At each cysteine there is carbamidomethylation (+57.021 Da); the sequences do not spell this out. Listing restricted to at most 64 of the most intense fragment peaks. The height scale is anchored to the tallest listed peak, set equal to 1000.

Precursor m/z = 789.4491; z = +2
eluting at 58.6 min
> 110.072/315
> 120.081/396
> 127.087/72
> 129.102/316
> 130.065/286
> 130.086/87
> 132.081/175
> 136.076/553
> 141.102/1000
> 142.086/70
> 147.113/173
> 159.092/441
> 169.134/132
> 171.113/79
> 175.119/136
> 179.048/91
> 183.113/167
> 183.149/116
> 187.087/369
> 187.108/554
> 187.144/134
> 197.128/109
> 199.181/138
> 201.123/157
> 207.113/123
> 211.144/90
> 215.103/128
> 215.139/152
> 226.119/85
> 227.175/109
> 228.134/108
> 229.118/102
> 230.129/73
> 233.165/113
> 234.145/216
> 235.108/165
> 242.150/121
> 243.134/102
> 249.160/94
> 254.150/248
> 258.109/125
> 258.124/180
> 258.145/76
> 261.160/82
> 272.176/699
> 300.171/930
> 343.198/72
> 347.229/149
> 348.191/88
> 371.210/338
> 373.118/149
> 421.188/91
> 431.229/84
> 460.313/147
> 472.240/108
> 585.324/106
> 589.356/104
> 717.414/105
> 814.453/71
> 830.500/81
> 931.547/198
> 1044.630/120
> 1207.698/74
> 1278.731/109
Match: LWAYLTIQELLSK
Conf.: 0.99
PTMs: none; Chemical formula: C76H120N16O20; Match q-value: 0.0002; Order not shown by the fragments: L1-W2
Peaks accounted for:
ion	m/z
y1-H2O	129.102
y1-NH3	130.086
immonium Y	136.076
y1	147.113
immonium W	159.092
y2	234.145
a2	272.176
b2	300.171
int. TIQ	343.198
y3	347.229
int. AYL	348.191
b3	371.210
int. WAY	421.188
y4	460.313
int. TIQE	472.240
y5	589.356
y6	717.414
y7	830.500
y8	931.547
y9	1044.630
y10	1207.698
y11	1278.731

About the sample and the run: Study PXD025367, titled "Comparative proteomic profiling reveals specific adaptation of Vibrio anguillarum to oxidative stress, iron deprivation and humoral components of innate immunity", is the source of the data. The sample: organism: Vibrio anguillarum. Protein cleavage by trypsin. MS/MS on Q Exactive, fragmentation by HCD.